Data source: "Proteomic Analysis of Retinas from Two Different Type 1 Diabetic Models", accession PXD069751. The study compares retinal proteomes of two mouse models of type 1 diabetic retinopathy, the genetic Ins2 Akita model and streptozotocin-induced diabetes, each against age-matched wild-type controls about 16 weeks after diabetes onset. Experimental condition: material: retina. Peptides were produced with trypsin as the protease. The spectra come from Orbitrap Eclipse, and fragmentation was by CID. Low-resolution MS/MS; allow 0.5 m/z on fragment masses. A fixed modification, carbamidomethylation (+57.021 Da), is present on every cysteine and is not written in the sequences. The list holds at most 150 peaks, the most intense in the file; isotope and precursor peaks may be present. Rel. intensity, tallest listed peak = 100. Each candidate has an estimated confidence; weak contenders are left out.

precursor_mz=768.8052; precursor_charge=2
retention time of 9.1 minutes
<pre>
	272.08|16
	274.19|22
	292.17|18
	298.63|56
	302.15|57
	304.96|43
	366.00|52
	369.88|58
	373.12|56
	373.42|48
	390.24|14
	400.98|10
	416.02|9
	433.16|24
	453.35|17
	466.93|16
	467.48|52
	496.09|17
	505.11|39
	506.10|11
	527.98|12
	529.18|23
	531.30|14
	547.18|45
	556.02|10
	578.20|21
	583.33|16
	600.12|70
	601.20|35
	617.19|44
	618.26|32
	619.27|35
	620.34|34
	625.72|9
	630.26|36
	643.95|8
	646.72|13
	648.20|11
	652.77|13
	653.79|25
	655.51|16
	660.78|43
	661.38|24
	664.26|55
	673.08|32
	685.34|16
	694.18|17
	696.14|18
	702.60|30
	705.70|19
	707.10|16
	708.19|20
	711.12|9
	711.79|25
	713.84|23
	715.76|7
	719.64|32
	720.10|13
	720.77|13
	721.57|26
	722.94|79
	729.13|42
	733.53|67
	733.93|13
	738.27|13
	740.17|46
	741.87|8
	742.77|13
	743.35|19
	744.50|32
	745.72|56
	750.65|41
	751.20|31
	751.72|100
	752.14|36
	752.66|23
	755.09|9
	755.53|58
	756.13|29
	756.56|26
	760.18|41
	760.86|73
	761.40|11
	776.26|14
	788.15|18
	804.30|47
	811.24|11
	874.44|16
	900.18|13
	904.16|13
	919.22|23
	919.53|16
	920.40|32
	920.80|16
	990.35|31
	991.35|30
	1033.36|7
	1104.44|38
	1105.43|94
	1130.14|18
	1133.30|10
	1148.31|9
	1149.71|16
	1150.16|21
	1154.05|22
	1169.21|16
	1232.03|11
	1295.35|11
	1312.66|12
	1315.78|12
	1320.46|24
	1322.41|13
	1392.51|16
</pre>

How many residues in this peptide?
It contains 14 residues.

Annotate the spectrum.
390.24 y3, 505.11 y4, 619.27 y5, 804.30 y7, 919.22 y8, 990.35 y9, 1104.44 y10, 617.19 y11²⁺, 1320.46 y12, 660.78 y12²⁺, 433.16 b4, 547.18 b5, 529.18 b5-H2O, 600.12 b6-H2O, 760.18 precursor-H2O²⁺, 506.10 y4+i, 601.20 b6-H2O+i

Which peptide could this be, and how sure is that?
DTSENADGQNDENK (prob. 99%)

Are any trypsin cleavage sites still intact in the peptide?
Zero missed sites.

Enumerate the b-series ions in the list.
b4 and b5.